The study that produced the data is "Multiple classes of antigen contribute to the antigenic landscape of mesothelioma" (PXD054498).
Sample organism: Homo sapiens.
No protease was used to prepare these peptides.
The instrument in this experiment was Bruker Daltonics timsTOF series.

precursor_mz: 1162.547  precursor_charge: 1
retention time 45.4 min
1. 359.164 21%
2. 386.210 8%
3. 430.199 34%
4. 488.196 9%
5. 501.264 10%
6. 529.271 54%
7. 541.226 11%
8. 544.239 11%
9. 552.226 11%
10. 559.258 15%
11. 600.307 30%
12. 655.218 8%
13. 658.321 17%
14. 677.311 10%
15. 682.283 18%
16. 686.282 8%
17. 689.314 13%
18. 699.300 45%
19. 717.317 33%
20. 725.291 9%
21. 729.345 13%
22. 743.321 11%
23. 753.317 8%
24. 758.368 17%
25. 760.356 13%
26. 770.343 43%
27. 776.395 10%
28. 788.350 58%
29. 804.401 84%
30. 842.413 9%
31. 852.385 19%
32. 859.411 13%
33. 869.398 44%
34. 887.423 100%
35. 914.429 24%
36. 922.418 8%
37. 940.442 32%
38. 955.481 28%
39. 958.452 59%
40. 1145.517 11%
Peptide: ETQPNFAVAW (confidence 99%)
Modifications: none | Molecular formula: C54H75N13O16 | Theoretical neutral mass: 1161.5455 Da | Source protein: UDP-N-acetylglucosamine--peptide N-acetylglucosaminyltransferase 110 kDa subunit (OGT, O15294) | Position in protein: 185-194 | Measured neutral mass: 1161.540 Da | Stretches of unproven order: E1-Q3, P4-F6
Labelled peaks:
y7: 804.401
b6: 717.317
b7: 788.350
b8: 887.423
b9: 958.452
b6-18: 699.300
b7-18: 770.343
b8-18: 869.398
b9-18: 940.442
a6: 689.314
a7: 760.356
prec-17: 1145.517
int. PNF: 359.164
int. PNFAV: 529.271
int. PNFAVA: 600.307